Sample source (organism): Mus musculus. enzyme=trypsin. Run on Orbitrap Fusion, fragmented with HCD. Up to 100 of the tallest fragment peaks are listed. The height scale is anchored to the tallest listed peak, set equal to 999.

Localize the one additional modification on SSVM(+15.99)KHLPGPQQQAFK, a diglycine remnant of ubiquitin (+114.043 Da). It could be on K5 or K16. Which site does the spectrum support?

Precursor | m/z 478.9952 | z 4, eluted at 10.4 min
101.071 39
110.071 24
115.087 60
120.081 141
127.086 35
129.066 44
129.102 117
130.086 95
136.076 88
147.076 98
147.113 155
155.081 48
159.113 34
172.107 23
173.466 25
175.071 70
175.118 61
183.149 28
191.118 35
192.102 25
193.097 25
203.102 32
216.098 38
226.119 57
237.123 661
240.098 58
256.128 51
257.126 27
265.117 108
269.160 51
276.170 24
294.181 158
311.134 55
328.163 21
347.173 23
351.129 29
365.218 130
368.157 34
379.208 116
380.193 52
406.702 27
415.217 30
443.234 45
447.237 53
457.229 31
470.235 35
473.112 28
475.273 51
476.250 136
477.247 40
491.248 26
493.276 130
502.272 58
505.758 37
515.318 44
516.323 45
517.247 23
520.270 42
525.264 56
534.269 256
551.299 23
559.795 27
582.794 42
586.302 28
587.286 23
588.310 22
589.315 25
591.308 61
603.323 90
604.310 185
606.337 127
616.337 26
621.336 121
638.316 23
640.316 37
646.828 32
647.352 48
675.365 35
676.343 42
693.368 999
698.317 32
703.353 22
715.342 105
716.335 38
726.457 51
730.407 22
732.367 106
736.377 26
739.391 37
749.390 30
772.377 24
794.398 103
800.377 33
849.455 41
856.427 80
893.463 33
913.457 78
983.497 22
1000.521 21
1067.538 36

With the modification at K5, the peptide reads SSVM(+15.99)K(+114.04)HLPGPQQQAFK. Fits K5, not K16: y1 at 147.113, y2 at 294.181 and b9^2+ at 534.269.

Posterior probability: 90%
Fragment matches:
mz,ion
534.27,b9^2+
604.31,y5-NH3
294.18,y2
147.11,y1
120.08,immonium F
476.25,y4-NH3
365.22,y3
493.28,y4
621.34,y5
129.10,y1-H2O
732.37,y6-NH3
147.08,a2
130.09,y1-NH3
913.46,b7
175.07,b2
525.26,b9-H2O^2+
380.19,internal PGPQ
256.13,b3-H2O
582.79,b10^2+
849.46,b7-CH4SO
101.07,immonium Q
505.76,b8^2+
1067.54,b9
800.38,b6
646.83,b11^2+
457.23,b7^2+
749.39,y6
415.22,y7-NH3^2+
736.38,b6-CH4SO
276.17,y2-H2O
110.07,immonium H
772.38,a6
347.17,internal QAF
638.32,b11-NH3^2+
983.50,y9-NH3
328.16,internal QQA
1000.52,y9